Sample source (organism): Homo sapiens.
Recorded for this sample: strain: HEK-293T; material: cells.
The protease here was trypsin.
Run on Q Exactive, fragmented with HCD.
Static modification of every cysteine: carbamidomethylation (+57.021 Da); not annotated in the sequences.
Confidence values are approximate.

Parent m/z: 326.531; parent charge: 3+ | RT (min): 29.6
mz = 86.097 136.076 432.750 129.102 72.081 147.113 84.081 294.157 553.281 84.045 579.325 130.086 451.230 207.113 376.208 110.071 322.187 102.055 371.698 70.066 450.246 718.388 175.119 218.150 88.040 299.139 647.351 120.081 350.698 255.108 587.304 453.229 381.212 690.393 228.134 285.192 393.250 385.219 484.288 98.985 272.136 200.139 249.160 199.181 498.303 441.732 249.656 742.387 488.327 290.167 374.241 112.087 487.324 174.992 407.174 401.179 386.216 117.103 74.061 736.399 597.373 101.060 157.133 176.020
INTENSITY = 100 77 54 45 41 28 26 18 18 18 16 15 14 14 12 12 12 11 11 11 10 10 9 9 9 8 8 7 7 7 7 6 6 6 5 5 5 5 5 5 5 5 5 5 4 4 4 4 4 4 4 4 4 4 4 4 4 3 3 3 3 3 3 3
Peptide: LLRDVYAK
Estimated probability: 0.99
Lower-ranked matches: none found
PTMs: none | Calculated monoisotopic mass: 976.5706 Da | Intensity explained: 59% | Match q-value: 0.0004 | Protein: DNA-directed RNA polymerase, mitochondrial (POLRMT, O00411) | Organism: Homo sapiens | Order taken from the database: R3-D4
Fragment ions: immonium V = 72.081; y1^2 = 74.061; immonium K-NH3 = 84.081; immonium L/I = 86.097; immonium D = 88.040; immonium R-NH3 = 112.087; y1-H2O = 129.102; y1-NH3 = 130.086; immonium Y = 136.076; y1 = 147.113; a2 = 199.181; y2-H2O = 200.139; y2 = 218.150; b4^2 = 249.656; int. RD = 272.136; y6^2 = 376.208; y3 = 381.212; int. LRD = 385.219; y7^2 = 432.750; int. LRDV = 484.288; b4 = 498.303; b5 = 597.373